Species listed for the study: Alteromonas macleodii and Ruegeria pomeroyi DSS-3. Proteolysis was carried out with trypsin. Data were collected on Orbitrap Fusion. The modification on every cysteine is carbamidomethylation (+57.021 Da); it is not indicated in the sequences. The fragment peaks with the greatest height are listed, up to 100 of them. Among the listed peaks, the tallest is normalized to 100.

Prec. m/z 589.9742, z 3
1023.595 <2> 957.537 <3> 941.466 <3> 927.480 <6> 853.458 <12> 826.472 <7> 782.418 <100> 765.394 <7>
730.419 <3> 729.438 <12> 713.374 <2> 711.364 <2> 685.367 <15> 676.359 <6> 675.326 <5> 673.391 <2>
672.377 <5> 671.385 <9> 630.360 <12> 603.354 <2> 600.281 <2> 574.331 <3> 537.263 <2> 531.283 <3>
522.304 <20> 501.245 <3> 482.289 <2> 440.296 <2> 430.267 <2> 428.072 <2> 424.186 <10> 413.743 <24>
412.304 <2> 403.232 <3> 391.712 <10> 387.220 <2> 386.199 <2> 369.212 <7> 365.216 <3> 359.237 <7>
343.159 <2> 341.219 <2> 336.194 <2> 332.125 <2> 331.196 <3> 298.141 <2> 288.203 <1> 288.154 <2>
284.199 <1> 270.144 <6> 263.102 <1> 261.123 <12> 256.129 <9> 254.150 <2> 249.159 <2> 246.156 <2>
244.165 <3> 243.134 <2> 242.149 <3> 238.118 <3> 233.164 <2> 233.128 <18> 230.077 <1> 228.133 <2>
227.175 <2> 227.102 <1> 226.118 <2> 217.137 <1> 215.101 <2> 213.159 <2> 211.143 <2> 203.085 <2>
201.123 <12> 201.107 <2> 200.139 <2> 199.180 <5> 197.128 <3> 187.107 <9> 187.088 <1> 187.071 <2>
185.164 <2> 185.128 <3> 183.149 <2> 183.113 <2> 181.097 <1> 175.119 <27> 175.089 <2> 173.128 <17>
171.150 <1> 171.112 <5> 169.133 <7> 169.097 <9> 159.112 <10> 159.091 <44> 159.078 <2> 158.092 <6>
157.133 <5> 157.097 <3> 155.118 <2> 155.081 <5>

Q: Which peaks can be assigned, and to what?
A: 175.119 (y1), 246.156 (y2), 359.237 (y3), 522.304 (y4), 685.367 (y5), 782.418 (y6), 391.712 (y6²⁺), 853.458 (y7), 187.107 (b2), 387.220 (b4), 158.092 (y1-NH3), 765.394 (y6-NH3), 169.097 (b2-H2O), 256.129 (b3-H2O), 369.212 (b4-H2O), 711.364 (b7-H2O), 159.112 (a2), 157.133 (IA-CO internal), 173.128 (SI-CO internal), 183.113 (SI-H2O internal), 185.128 (IA internal), 199.180 (II-CO internal), 201.123 (SI internal), 227.175 (II internal), 230.077 (DN internal), 233.128 (PY-CO internal), 261.123 (PY internal), 270.144 (SSI-H2O internal), 288.154 (SSI internal), 343.159 (IDN internal), 424.186 (PYY internal), 159.091 (W immonium)

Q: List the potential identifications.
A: VSSIIDNWAPYYIAR - very high

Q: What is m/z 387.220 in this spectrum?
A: The annotation at m/z 387.220 is b4, which stands for the first 4 residues (VSSI), charge 1+.

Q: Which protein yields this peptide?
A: Bmp family protein (SPO0648, Q5LVQ2, Ruegeria pomeroyi), residues 248 to 262.